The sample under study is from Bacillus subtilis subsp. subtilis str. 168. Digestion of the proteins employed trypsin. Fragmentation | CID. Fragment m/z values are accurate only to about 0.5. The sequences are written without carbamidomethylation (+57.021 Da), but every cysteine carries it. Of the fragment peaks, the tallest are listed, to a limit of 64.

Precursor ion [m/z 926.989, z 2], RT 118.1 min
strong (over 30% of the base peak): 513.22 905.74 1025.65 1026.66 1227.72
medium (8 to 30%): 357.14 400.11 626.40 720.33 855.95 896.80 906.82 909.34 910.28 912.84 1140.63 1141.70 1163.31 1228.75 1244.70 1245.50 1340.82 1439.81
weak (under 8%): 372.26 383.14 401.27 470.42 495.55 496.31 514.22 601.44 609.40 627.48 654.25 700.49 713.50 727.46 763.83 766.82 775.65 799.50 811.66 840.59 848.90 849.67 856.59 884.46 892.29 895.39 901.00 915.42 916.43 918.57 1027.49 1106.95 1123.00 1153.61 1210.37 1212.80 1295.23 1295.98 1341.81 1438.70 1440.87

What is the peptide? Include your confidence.
  [Carbamyl]-LNELLSDPEVVNDPKK	85%

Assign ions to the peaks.
383.14: b3-NH3, 400.11: b3, 401.27: b3 M+1, 470.42: y4-NH3, 496.31: b4-NH3, 513.22: b4, 514.22: b4 M+1, 601.44: y5, 609.40: b5-NH3, 626.40: b5, 627.48: b5 M+1, 700.49: y6, 713.50: b6, 727.46: y13^2, 799.50: y7, 1025.65: y9, 1026.66: y9 M+1, 1140.63: y10, 1141.70: y10 M+1, 1153.61: b10, 1227.72: y11, 1228.75: y11 M+1, 1340.82: y12, 1341.81: y12 M+1